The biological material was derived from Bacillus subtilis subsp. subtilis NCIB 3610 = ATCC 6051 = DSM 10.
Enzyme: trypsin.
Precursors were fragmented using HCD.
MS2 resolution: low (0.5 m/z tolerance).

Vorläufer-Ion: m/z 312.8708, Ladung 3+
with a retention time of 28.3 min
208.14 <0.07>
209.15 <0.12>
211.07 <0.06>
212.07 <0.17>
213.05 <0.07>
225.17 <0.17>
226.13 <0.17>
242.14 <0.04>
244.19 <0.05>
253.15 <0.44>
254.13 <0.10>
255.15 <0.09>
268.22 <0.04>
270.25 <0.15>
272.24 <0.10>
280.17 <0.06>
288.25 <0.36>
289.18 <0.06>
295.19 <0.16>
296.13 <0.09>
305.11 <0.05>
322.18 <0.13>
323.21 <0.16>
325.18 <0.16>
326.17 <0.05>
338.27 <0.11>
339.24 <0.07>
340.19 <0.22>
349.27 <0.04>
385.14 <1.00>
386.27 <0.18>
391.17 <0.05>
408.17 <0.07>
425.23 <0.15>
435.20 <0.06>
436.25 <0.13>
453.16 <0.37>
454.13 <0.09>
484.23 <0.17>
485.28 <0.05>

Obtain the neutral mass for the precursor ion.
Evaluating 3 × (m/z − 1.00728) gives 935.591 Da.

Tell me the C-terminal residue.
Proline, symbol P.

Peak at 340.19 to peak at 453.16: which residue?
The gap amounts to 112.97; the matching residue is leucine or isoleucine (L/I) at residue mass 113.08.

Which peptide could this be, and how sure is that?
KPNLVIRP (prob. 99%)

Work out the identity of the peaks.
m/z 208.14: b2-18
m/z 272.24: y2
m/z 322.18: b3-18
m/z 340.19: b3
m/z 385.14: y3
m/z 386.27: y3 13C
m/z 453.16: b4
m/z 454.13: b4 13C
m/z 484.23: y4
m/z 485.28: y4 13C

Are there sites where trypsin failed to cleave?
Count: 0.